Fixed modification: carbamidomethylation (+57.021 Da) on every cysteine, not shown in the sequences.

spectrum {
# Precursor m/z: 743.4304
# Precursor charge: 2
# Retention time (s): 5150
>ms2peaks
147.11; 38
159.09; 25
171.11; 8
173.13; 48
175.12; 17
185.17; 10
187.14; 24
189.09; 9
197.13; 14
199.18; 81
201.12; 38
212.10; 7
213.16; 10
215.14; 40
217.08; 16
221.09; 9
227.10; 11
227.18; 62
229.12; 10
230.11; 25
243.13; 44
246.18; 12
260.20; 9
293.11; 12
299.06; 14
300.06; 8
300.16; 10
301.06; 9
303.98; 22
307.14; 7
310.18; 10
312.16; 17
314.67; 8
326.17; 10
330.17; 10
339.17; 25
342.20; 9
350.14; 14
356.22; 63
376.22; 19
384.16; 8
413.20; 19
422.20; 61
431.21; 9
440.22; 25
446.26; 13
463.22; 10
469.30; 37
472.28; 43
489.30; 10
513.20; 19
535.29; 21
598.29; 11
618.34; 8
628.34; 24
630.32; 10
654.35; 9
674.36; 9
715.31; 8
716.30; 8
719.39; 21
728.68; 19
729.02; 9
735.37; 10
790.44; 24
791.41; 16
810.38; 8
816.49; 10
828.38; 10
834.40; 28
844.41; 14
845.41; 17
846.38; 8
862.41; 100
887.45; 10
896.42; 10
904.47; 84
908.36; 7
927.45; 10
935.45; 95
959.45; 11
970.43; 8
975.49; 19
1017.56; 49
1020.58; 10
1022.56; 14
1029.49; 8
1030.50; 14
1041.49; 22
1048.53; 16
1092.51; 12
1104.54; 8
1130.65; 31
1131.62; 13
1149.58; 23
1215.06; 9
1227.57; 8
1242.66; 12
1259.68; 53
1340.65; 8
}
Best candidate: IIELLNATELTQK, probability 99%
Mods: none | Elemental formula: C66H116N16O22 | Monoisotopic mass: 1484.8450 Da | Mass error: +0.8 ppm | Share of listed intensity explained: 31% | Cleavages seen: 10 of 12 | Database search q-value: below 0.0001 | Taxon: Bos taurus | Neutral mass: 1484.846 Da | Order taken from the database: T11-Q12
Annotated peaks: 147.11 = y1, 199.18 = a2, 227.18 = b2, 356.22 = b3, 376.22 = y3, 469.30 = b4, 472.28 = y4-NH3, 489.30 = y4, 618.34 = y5, 719.39 = y6, 790.44 = y7, 887.45 = y8-NH3, 904.47 = y8, 1017.56 = y9, 1130.65 = y10, 1242.66 = y11-NH3, 1259.68 = y11

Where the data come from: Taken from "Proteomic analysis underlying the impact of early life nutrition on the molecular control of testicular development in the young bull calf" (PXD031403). The sample material stems from Bos taurus. Testis tissue homogenized, digested with PreOmics iST kit; label-free DDA on Q Exactive HF-X with M-Class UPLC, C18 column, 85 min gradient. Proteolysis was carried out with trypsin. Fragmentation = HCD.